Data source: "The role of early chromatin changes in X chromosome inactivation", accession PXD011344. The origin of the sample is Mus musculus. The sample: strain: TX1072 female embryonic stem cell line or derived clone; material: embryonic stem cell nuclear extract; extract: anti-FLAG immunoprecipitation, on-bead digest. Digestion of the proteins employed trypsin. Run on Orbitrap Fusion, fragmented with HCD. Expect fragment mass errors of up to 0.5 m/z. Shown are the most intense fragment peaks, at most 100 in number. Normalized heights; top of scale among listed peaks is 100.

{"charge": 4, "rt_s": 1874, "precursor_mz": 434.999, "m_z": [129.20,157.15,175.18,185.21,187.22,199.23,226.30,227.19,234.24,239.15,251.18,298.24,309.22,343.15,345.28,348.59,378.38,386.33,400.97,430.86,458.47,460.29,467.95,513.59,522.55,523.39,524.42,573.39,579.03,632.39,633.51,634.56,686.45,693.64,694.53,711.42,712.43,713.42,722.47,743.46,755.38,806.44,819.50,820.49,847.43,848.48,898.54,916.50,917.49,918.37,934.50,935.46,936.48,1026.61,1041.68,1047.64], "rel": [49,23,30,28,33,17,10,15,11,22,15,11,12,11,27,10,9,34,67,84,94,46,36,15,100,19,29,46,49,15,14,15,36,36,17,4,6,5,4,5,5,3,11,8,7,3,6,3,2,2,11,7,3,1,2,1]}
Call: HTLTQIKDAIRDGLR
Match confidence: 0.99
Mods: none
Molecular formula: C74H129N25O23
Explained intensity: 56%
Cleavages seen: 10 of 14
Taxon: Mus musculus
Measured neutral mass: 1735.967 Da
Fragment ions:
- y1-18, 157.15
- y1, 175.18
- b4^2+, 227.19
- b2, 239.15
- y3, 345.28
- y9^3+, 348.59
- y10^3+, 386.33
- y7^2+, 400.97
- precursor-18^4+, 430.86
- y8^2+, 458.47
- y4, 460.29
- y9-18^2+, 513.59
- y9^2+, 522.55
- y10^2+, 579.03
- y12^2+, 693.64
- y6-18, 711.42
- y6-17, 712.43
- y8-17, 898.54